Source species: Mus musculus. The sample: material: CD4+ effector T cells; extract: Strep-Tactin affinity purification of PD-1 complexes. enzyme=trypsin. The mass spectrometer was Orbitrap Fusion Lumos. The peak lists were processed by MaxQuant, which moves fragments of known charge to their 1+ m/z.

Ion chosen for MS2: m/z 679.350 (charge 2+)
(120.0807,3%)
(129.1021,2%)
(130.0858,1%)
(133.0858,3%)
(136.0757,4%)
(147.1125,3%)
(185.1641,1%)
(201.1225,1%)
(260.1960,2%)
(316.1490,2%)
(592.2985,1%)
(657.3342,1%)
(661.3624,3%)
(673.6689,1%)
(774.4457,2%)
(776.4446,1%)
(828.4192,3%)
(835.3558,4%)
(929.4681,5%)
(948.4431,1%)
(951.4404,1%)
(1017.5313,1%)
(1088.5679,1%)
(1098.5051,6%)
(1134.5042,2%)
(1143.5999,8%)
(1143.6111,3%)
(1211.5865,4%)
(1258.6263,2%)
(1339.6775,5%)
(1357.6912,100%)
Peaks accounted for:
- 147.1125: y1+
- 260.1960: y2+
- 828.4192: y7+
- 929.4681: y8+
- 1143.5999: y10+
- 1258.6263: y11+
- 316.1490: b3+
- 951.4404: b9+
- 1098.5051: b10+
- 1211.5865: b11+
- 129.1021: y1-H2O+
- 130.0858: y1-NH3+
- 1357.6912: prec+
- 120.0807: immonium F
Call: VDTLTGEVNFLK with a sodium ion in place of a proton (+21.982 Da) (unlocalised)
Probability: 90%
Observed mass: 1356.685 Da